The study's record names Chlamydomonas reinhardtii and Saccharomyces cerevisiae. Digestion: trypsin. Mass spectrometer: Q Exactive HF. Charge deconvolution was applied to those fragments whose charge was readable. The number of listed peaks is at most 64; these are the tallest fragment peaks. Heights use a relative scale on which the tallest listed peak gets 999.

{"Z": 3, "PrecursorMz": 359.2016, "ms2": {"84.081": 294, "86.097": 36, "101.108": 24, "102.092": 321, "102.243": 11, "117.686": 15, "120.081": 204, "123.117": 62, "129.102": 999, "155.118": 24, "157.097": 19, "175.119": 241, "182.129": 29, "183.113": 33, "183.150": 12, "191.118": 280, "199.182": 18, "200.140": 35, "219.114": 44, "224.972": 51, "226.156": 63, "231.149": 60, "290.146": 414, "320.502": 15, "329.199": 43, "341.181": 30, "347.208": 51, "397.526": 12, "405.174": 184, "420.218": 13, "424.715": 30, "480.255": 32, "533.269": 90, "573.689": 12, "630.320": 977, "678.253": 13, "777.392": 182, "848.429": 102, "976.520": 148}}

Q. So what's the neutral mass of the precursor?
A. Result 1074.583 Da; calc: (m/z − 1.00728) × 3.

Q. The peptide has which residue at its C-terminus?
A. Arginine [R].

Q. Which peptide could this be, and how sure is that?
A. VKAFPKDDR (prob. 99%)

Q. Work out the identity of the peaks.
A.
- y1, 175.119
- y2, 290.146
- y3, 405.174
- y4, 533.269
- y5, 630.320
- y6, 777.392
- y7, 848.429
- y7++, 424.715
- y8, 976.520
- y8-NH3++, 480.255
- internal AF-CO, 191.118
- internal KA, 200.140
- internal AF, 219.114
- internal PK, 226.156
- internal PKD, 341.181
- internal KAF, 347.208
- imm. K-NH3, 84.081
- imm. K, 101.108
- imm. F, 120.081

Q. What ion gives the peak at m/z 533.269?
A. The peak at m/z 533.269 belongs to y4, i.e. the last 4 residues (KDDR), charge 1+.

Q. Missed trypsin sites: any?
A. Cleavage did not occur after K2 and K6; the total is 2.

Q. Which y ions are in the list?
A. y1, y2, y3, y4, y5, y6, y7 and y8.